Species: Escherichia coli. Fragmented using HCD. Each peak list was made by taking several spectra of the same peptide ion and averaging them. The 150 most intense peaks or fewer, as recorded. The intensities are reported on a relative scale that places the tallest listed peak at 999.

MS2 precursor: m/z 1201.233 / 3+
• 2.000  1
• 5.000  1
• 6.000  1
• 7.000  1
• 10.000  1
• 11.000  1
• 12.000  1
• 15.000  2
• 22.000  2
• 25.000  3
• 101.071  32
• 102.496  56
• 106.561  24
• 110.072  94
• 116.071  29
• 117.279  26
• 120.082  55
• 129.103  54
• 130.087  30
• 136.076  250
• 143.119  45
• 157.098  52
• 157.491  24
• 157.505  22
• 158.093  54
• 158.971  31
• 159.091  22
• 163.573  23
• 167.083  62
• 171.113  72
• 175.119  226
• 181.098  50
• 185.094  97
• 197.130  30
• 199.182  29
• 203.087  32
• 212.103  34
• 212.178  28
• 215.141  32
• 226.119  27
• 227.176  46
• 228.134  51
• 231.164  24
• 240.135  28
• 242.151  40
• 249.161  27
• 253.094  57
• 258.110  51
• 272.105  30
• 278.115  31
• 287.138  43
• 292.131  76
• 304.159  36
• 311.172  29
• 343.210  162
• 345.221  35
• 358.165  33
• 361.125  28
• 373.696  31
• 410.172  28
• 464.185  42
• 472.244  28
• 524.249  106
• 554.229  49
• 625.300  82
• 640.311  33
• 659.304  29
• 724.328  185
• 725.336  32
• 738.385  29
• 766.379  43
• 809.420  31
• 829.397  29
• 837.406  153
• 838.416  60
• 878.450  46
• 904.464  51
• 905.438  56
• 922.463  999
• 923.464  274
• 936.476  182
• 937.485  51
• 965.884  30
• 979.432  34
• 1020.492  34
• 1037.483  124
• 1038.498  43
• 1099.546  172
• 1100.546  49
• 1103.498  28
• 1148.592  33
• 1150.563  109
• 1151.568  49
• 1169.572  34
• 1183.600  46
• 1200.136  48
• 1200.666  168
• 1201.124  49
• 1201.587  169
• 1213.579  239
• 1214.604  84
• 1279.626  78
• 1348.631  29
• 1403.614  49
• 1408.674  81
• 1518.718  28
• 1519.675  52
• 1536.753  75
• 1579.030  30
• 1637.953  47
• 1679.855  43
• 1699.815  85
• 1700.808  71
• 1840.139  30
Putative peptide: GISDVHDIVYN(+0.98)PSYDLLYQEELDPSLTGYER
P(correct): 99%
Not ruled out: nothing close
Calculated monoisotopic mass: 3600.6784 Da
Order not shown by the fragments: G1-I2, S3-V5, H6-D7, P12-L17, P24-S25, G28-Y29
Annotation: 175.12 y1, 304.16 y2, 524.25 y4, 625.30 y5, 738.39 y6, 922.46 y8, 1037.48 y9, 1150.56 y10, 1279.63 y11, 640.31 y11++, 1408.67 y12, 1536.75 y13, 1699.82 y14, 171.11 b2, 472.24 b5, 724.33 b7, 837.41 b8, 936.48 b9, 1099.55 b10, 1214.60 b11, 158.09 y1-NH3, 287.14 y2-NH3, 904.46 y8-H2O, 905.44 y8-NH3, 1020.49 y9-NH3, 1518.72 y13-H2O, 1519.68 y13-NH3, 240.14 b3-H2O, 143.12 a2, 809.42 a8, 157.10 internal PS-CO, 167.08 internal PS-H2O, 185.09 internal PS, 197.13 internal LT-H2O, 199.18 internal LL-CO, 215.14 internal LT, 227.18 internal LL, 253.09 internal HD, 258.11 internal QE, 292.13 internal YQ, 358.17 internal ELD, 101.07 imm(Q), 110.07 imm(H), 136.08 imm(Y), 725.34 b7 M+1, 838.42 b8 M+1, 923.46 y8 M+1, 937.49 b9 M+1, 1038.50 y9 M+1, 1100.55 b10 M+1, 1151.57 y10 M+1, 1700.81 y14 M+1